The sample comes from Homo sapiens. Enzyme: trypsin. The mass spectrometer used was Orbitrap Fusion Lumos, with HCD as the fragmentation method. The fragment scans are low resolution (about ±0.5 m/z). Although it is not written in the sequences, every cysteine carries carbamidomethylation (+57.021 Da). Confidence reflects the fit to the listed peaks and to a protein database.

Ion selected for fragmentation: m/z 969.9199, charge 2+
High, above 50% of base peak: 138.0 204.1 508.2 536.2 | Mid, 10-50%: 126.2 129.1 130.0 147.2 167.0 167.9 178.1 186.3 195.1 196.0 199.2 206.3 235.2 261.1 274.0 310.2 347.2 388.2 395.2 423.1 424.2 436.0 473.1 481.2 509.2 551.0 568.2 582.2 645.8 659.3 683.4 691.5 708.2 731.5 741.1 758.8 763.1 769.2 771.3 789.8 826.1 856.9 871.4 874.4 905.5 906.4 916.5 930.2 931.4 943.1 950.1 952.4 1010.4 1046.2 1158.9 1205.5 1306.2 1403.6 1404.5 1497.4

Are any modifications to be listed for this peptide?
None.

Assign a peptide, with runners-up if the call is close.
{"LLDGHPTCDCSTTGYGGK": "very high"}

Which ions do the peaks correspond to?
y1 147.2, y2 204.1, y3 261.1, y4 424.2, y5 481.2, y6 582.2, y7 683.4, y9 930.2, y11 1205.5, y13 1403.6, y16 2+ 856.9, b5 536.2, y1-H2O 129.1, y2-H2O 186.3, a2 199.2, y9 13C 931.4, y13 13C 1404.5

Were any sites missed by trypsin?
No site was missed.

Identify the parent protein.
Neurexin-3 (NRXN3, Q9Y4C0), residues 215 to 232.

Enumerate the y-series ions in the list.
y1, y2, y3, y4, y5, y6, y7, y9, y11, y13 and y16.